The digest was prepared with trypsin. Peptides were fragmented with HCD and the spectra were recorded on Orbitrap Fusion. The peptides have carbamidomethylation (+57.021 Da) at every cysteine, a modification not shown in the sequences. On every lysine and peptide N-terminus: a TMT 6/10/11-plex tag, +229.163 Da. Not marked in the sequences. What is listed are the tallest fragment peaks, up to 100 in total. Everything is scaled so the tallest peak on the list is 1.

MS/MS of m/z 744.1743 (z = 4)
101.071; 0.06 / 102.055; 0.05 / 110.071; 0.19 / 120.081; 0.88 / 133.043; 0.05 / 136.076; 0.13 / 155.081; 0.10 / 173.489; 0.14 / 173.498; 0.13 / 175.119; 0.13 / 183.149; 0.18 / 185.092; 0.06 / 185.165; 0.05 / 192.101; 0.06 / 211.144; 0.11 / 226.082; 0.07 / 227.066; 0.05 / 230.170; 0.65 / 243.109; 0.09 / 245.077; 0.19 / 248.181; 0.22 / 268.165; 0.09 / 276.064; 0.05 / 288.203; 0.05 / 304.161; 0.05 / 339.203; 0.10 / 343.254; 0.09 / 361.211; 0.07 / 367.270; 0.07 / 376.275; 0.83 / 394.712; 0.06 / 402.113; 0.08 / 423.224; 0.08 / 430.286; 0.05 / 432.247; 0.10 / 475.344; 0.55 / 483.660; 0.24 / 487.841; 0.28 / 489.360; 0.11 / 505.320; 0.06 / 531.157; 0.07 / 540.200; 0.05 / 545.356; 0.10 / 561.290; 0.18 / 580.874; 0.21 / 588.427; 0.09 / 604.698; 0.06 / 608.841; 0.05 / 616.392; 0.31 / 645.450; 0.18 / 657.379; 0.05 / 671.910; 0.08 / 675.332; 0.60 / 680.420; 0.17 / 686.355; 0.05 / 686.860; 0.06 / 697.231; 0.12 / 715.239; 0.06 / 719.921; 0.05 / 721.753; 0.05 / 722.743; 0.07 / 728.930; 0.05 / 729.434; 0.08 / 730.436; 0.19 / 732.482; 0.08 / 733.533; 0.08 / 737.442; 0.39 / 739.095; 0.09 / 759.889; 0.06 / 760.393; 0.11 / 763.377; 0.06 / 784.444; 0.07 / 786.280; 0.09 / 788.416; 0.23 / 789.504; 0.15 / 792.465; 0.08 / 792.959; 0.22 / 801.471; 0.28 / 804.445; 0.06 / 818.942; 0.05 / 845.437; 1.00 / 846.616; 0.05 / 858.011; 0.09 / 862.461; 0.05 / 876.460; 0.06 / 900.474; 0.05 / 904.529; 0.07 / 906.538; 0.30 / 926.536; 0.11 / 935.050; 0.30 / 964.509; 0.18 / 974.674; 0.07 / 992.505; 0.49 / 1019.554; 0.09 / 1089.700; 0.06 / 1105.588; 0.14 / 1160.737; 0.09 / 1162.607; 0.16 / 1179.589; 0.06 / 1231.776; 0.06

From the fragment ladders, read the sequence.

A precursor at m/z 744.1743 with charge 4+ means a neutral mass of 2972.668 Da.

y series, read from the C-terminus, beginning at water plus a proton (19.018):
y1 376.275: +357.257 = K(+229.16)
y2 733.533: +357.258 = K(+229.16)
y3 846.616: +113.083 = L/I
y4 974.674: +128.058 = Q
y5 1089.700: +115.026 = D
y6 1160.737: +71.037 = A
y7 1231.776: +71.039 = A
MH+ minus the last y ion: 1741.90 = a gap of unknown composition

b series, reading in from the N-terminus, initial value a proton (1.007):
b1 361.211: +360.204 = M with the terminal +229.16
b2 432.247: +71.036 = A
b3 561.290: +129.043 = E
b4 675.332: +114.042 = N
b5 788.416: +113.084 = L/I
b6 845.437: +57.021 = G
b7 992.505: +147.068 = F
b8 1105.588: +113.083 = L/I
b9 1162.607: +57.019 = G

Between the cleavages of b 1162.607 and y 1231.776, by the precursor mass: 580.30 = a gap of unknown composition

Partial sequence: MAENLGFLG(580.30 Da)AADQLKK. Mass does not tell L from I, so L stands for either.

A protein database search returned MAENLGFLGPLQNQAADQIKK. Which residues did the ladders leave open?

580.30: PLQNQ, 580.297 by calculation
Peptide mass: 2972.673 Da (calculated).

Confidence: confident, 99%
Annotation: 101.071 (imm. Q), 102.055 (imm. E), 120.081 (imm. F), 155.081 (GP internal), 183.149 (PL-CO internal), 211.144 (PL internal), 230.170 (cleaved tag), 243.109 (QN internal), 268.165 (LGP internal), 339.203 (PLQ internal), 361.211 (b1), 367.270 (y2^2), 376.275 (y1), 432.247 (b2), 487.841 (y4^2), 545.356 (y5^2), 561.290 (b3), 580.874 (y6^2), 604.698 (y12^3), 616.392 (y7^2), 671.910 (y8-NH3^2), 675.332 (b4), 680.420 (y8^2), 728.930 (y9-NH3^2), 729.434 (y16^3), 733.533 (y2), 737.442 (y9^2), 788.416 (b5), 792.465 (y10-H2O^2), 792.959 (y10-NH3^2), 801.471 (y10^2), 845.437 (b6), 846.616 (y3), 858.011 (y11^2), 906.538 (y12^2), 926.536 (y13-NH3^2), 935.050 (y13^2), 964.509 (a7), 974.674 (y4), 992.505 (b7), 1089.700 (y5), 1105.588 (b8), 1160.737 (y6), 1162.607 (b9), 1231.776 (y7)